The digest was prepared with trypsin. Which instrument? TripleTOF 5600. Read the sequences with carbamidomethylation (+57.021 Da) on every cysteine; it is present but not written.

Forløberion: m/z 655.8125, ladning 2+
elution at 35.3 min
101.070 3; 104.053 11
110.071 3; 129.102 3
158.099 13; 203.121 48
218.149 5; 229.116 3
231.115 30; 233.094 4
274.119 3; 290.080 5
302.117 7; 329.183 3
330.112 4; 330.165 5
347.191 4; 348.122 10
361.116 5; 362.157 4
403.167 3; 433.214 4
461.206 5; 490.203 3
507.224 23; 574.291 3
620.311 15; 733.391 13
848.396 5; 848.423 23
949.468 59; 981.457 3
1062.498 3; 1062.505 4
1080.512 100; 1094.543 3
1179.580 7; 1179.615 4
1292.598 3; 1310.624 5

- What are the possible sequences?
  1) MVMTDLLCEAK | secure

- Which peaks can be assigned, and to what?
  104.053 imm(M), 129.102 y1-H2O, 203.121 a2, 218.149 y2, 229.116 int. DL, 231.115 b2, 233.094 int. MT, 290.080 int. CE, 329.183 y3-H2O, 330.112 int. MTD-H2O, 330.165 y3-NH3, 347.191 y3, 348.122 int. MTD, 361.116 int. CEA, 362.157 b3, 403.167 int. LCE, 461.206 int. MTDL, 490.203 y4-NH3, 507.224 y4, 620.311 y5, 733.391 y6, 848.423 y7, 949.468 y8, 1062.498 y9-H2O, 1080.512 y9, 1179.580 y10, 1310.624 precursor

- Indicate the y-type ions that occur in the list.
  y2, y3, y4, y5, y6, y7, y8, y9 and y10.

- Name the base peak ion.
  The ion y9 gives the peak at m/z 1080.512; it corresponds to the last 9 residues (MTDLLCEAK), charge 1+.